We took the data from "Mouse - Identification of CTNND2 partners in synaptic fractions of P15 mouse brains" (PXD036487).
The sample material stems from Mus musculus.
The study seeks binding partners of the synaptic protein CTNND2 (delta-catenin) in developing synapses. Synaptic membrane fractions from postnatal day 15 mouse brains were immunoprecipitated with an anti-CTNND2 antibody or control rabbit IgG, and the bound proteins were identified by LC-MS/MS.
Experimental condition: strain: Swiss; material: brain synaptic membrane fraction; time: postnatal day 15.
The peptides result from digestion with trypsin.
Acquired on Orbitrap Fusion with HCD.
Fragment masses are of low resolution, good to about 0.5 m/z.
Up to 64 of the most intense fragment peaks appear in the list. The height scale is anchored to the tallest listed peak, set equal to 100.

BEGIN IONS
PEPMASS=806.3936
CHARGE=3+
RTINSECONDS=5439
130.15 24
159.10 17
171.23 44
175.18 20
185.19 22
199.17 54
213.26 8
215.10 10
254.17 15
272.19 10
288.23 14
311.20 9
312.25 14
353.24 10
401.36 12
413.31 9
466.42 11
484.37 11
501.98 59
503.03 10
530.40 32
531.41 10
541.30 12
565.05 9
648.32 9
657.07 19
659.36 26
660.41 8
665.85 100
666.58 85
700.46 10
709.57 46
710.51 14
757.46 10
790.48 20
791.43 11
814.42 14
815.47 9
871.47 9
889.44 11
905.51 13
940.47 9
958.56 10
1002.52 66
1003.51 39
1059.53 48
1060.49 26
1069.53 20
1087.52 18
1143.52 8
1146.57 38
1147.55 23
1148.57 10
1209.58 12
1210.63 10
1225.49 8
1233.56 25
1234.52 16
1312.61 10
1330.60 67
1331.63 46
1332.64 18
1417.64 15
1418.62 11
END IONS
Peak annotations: 175.18 is y1 +R | 288.23 is y2 +L | 401.36 is y3 +L | 530.40 is y4 +E | 659.36 is y5 +E | 790.48 is y6 +M | 905.51 is y7 +D | 1002.52 is y8 +P | 501.98 is y8²⁺ | 1059.53 is y9 +G | 1146.57 is y10 +S | 1233.56 is y11 +S | 1330.60 is y12 +P | 665.85 is y12²⁺ | 1417.64 is y13 +S | 709.57 is y13²⁺ | 199.17 is b2 +VV | 312.25 is b3 +L | 413.31 is b4 +T | 484.37 is b5 +A | 541.30 is b6 +G | 757.46 is b8 +SE | 1087.52 is b11 +GWS | 1312.61 is y12-H2O | 700.46 is y13-H2O²⁺ | 958.56 is y18-H2O²⁺ | 466.42 is b5-H2O | 1069.53 is b11-H2O | 171.23 is a2 | 814.42 is b9 or b17²⁺ | 159.10 is imm(W) | 531.41 is y4+i | 660.41 is y5+i | 791.43 is y6+i | 1003.51 is y8+i | 1060.49 is y9+i | 1147.55 is y10+i | 1234.52 is y11+i | 1331.63 is y12+i | 1418.62 is y13+i
Best candidate: VVLTAGSEGWSPSSGPDMEELLR
Confidence: confident
Modifications: none
Chemical formula: C104H165N27O37S
Monoisotopic mass: 2416.1580 Da
Precursor mass error: +0.4 ppm
Share of listed intensity explained: 75%
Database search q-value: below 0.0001
From protein: WD repeat-containing protein 81 (Wdr81, Q5ND34)
Protein positions: 10-32
Species: Mus musculus
Observed mass: 2416.159 Da
Residues the ladder does not order: S7-E8, G9-W10